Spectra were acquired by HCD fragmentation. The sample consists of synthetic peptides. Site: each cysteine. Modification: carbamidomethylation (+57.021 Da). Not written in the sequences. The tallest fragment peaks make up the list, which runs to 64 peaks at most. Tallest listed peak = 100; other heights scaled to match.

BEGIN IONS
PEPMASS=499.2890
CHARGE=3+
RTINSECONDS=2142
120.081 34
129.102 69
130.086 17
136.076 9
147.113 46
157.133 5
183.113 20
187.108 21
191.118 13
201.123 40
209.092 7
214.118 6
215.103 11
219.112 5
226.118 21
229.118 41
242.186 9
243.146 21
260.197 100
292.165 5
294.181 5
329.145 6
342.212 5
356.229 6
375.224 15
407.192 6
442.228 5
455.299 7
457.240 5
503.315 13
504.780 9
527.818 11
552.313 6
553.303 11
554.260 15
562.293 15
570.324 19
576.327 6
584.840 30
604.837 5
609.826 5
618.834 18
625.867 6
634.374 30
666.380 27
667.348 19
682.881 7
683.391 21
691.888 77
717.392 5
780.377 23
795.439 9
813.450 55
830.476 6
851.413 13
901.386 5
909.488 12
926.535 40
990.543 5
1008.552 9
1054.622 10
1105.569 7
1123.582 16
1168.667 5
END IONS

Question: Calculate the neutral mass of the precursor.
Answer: By the relation M = (m/z − 1.00728) × 3, M is 1494.845 Da.

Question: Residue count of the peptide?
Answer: 12 residues.

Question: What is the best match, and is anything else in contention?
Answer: LDVNKIFYKDIK
Confidence: high, 99%

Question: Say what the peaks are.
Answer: y2+ at 260.197; y11++ at 691.888; y1-H2O+ at 129.102; y6+ at 813.450; y1+ at 147.113; b2+ at 229.118; y7+ at 926.535; a2+ at 201.123; imm F at 120.081; y9++ at 584.840; y10++ at 634.374; y5+ at 666.380; int. NK at 243.146; int. DV-CO at 187.108; b5+ at 570.324; b10++ at 618.834; y1-NH3+ at 130.086; y3+ at 375.224; int. FYKD at 554.260; y4+ at 503.315; y8++ at 527.818; int. DV at 215.103; b5-NH3+ at 553.303; y8+ at 1054.622; y2-H2O+ at 242.186; y6-H2O+ at 795.439; imm Y at 136.076; y11-H2O++ at 682.881; int. VNKI at 455.299; int. VN at 214.118; y10-NH3++ at 625.867; int. YKD at 407.192; int. NKI at 356.229; b5-H2O+ at 552.313; y9-NH3++ at 576.327; b7+ at 830.476; int. DVN at 329.145; int. VNK at 342.212; int. DVNK at 457.240; y9+ at 1168.667; b10-H2O++ at 609.826; int. YK at 292.165; b4+ at 442.228